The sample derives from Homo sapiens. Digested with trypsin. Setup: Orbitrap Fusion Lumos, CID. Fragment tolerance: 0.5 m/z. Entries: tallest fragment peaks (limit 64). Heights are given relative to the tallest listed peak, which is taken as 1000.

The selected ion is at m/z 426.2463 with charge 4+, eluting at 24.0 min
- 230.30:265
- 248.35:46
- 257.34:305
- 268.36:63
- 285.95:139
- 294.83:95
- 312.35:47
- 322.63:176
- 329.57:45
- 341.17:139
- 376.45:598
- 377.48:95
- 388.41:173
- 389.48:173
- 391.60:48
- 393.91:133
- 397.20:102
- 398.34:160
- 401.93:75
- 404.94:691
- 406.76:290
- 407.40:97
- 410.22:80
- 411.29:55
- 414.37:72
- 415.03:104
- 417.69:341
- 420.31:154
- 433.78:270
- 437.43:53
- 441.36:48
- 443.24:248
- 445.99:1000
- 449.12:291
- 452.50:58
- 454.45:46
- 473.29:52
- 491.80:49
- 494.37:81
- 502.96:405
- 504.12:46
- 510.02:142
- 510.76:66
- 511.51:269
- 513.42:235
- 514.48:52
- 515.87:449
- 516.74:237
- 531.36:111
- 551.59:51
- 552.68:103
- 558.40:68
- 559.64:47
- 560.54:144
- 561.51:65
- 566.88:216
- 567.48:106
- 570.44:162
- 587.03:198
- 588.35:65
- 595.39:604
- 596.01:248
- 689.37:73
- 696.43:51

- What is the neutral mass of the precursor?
  The value is 1700.956 Da, the product of (m/z − 1.00728) and 4.

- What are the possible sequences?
  (+229.16)-K(+229.16)GMDNQGHK(+229.16), probability 99%

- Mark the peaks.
  257.34 y2^2 | 285.95 y3^2 | 376.45 y1 | 377.48 y1 13C | 388.41 b3^2 | 406.76 y5^2 | 445.99 b4^2 | 502.96 b5^2 | 513.42 y2 | 514.48 y2 13C | 566.88 b6^2 | 570.44 y3 | 595.39 b7^2

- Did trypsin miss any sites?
  missed=1; after K1.